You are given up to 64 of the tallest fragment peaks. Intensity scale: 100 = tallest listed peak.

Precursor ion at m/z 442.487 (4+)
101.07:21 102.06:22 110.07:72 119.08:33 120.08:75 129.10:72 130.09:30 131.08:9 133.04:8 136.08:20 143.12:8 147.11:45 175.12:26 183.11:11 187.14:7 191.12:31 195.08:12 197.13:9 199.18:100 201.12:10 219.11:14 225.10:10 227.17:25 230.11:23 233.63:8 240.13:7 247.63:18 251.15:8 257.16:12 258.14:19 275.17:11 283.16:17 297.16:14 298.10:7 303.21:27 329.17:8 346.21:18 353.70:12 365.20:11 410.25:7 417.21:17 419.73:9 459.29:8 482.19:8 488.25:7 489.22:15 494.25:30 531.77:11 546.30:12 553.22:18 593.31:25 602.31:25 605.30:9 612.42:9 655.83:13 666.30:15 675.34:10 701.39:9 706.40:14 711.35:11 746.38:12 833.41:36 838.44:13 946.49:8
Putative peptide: LITQTFSHHNQLAQK as its M+1 isotope
Probability: 0.65
Could also be: LITQ(+0.98)TFSHHNQLAQK (confidence 0.25)
Source protein: Nuclear migration protein nudC (NUDC, Q9Y266) | Location: 54-68 | Protein's organism: Homo sapiens
Interpreted peaks (top candidate):
| m/z | ion |
|---|---|
| 101.07 | Q immonium |
| 110.07 | H immonium |
| 120.08 | F immonium |
| 129.10 | y1-H2O |
| 130.09 | y1-NH3 |
| 147.11 | y1 |
| 199.18 | a2 |
| 227.17 | b2 |
| 257.16 | y2-H2O |
| 258.14 | y2-NH3 |
| 275.17 | y2 |
| 346.21 | y3 |
| 419.73 | y7++ |
| 459.29 | y4 |
| 488.25 | y8++ |
| 531.77 | y9++ |
| 605.30 | y10++ |
| 655.83 | y11++ |
| 701.39 | y6 |
| 711.35 | y12-NH3++ |
| 746.38 | b13++ |
| 838.44 | y7 |

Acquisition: Organism(s): Homo sapiens. The proteins were cleaved with trypsin. Fragmentation: HCD.